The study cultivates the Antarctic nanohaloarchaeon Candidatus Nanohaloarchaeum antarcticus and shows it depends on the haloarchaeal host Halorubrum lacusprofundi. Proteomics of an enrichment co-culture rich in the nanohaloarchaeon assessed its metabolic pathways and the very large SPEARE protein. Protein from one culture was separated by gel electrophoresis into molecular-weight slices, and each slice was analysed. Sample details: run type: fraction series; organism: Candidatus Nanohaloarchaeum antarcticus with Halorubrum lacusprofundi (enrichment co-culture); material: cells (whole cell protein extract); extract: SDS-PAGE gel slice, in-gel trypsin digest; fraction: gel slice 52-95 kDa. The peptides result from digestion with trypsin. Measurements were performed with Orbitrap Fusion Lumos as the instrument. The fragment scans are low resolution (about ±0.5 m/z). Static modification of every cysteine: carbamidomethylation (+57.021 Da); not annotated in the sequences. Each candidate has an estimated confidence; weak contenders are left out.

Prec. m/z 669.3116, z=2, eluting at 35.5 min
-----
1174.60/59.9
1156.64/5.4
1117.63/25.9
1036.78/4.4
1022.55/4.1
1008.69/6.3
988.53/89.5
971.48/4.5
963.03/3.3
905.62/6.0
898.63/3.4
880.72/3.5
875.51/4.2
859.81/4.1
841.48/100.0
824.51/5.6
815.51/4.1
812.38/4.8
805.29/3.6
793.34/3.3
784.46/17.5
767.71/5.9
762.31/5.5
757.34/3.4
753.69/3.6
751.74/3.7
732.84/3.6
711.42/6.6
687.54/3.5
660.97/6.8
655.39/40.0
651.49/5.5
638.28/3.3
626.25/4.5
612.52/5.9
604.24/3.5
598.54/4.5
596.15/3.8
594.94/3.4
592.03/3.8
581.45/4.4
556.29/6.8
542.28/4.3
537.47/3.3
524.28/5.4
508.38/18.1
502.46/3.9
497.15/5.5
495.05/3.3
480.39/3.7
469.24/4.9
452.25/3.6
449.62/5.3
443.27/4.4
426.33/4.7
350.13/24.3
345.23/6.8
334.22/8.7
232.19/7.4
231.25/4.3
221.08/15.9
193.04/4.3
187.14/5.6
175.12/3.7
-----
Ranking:
1. YGEFGEFYIGR 0.99
Modifications: none | Elemental formula: C64H84N14O18 | Monoisotopic mass: 1336.6088 Da | Backbone bonds with an ion: 10 of 10 | Measured neutral mass: 1336.609 Da
Fragment matches: 841.48 y7 | 988.53 y8 | 1174.60 y10 | 655.39 y5 | 1117.63 y9 | 350.13 b3 | 508.38 y4 | 784.46 y6 | 221.08 b2 | 232.19 y2 | 345.23 y3 | 824.51 y7-NH3 | 497.15 b4 | 1156.64 y10-H2O | 469.24 a4 | 812.38 b7-H2O | 971.48 y8-NH3 | 193.04 a2 | 175.12 y1